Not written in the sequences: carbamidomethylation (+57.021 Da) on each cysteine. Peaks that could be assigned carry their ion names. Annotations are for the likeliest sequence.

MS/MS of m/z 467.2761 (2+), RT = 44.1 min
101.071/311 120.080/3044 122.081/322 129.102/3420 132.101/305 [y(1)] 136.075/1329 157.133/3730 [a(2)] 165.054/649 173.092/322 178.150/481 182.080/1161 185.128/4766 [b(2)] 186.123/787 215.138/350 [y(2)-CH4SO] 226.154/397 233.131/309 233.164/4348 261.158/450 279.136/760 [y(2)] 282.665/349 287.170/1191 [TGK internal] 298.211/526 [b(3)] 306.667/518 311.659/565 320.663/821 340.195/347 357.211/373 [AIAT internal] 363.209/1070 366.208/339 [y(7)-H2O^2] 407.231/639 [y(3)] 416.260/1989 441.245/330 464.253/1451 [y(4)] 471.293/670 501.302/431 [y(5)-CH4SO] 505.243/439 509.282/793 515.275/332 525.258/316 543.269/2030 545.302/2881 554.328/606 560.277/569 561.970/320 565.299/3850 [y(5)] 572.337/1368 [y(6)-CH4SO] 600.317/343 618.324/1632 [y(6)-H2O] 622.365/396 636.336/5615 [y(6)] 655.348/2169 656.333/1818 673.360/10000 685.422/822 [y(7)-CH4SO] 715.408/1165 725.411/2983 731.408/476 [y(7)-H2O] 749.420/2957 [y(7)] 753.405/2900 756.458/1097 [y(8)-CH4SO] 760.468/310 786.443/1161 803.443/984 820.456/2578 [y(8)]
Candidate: IAIATGKM(ox)L
Estimated confidence: 0.99
Mods: oxidation on M8
Chemical formula: C41H76N10O12S
Calculated mass: 932.5365 Da
Precursor error: +1.2 ppm
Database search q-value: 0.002
Protein: Pro-cathepsin H (CTSH, P09668)
Protein positions: 154-162
Observed mass: 932.538 Da

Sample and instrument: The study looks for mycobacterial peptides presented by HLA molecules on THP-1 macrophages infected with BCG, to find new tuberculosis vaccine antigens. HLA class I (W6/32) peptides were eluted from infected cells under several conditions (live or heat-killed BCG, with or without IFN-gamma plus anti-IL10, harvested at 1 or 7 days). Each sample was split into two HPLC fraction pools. The sample: organism: Homo sapiens infected with Mycobacterium bovis BCG; strain: THP-1; material: macrophage-like cells (PMA-differentiated); treatment: infection with BCG-GFP; extract: HLA class I-bound peptides (W6/32 immunoprecipitation); fraction: pooled odd HPLC fractions. No protease was used to prepare these peptides. Data acquired on Orbitrap Fusion Lumos.